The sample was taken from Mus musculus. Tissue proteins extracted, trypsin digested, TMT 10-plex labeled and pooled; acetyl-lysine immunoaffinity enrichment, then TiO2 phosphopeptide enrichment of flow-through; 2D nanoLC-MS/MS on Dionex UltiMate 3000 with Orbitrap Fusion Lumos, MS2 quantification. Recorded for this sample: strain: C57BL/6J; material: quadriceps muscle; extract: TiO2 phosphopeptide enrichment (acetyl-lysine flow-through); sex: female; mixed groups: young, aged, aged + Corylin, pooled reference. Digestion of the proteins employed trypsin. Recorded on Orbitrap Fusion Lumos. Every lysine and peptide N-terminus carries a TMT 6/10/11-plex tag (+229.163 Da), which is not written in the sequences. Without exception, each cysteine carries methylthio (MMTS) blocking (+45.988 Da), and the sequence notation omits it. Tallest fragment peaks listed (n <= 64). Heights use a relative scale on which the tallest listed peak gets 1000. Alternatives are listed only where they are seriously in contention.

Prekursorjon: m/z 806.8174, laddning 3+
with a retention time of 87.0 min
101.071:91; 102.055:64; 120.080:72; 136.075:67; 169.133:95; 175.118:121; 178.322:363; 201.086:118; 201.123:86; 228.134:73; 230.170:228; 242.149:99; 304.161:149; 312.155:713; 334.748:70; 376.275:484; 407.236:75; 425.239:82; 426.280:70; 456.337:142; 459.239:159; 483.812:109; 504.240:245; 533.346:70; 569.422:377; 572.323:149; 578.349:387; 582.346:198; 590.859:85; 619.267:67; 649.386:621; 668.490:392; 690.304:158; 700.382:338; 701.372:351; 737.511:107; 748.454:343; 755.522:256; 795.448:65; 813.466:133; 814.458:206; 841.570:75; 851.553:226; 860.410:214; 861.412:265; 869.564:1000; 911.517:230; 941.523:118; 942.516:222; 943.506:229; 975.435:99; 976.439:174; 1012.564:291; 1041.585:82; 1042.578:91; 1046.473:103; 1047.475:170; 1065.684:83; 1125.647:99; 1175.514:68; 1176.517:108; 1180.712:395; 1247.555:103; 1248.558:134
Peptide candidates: {"LLIVSNPVDILTYVAW(+15.99)K": "90%"}
Modifications: oxidation on W16
Mass error: -1.5 ppm
Explained intensity: 52%
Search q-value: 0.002
Protein: L-lactate dehydrogenase A chain (Ldha, P06151)
Protein positions: 133-149
Measured neutral mass: 2417.430 Da
Order taken from the database: L1-L2, P7-V8
Fragment matches: 136.075 [imm(Y)]; 230.170 [intact tag]; 312.155 [int PVD]; 376.275 [y1]; 425.239 [int PVDI]; 456.337 [b2]; 569.422 [b3]; 578.349 [y2]; 649.386 [y3]; 668.490 [b4]; 737.511 [b5-H2O]; 748.454 [y4]; 755.522 [b5]; 841.570 [a6]; 851.553 [b6-H2O]; 869.564 [b6]; 911.517 [y5]; 1012.564 [y6]; 1065.684 [b8]; 1125.647 [y7]; 1180.712 [b9]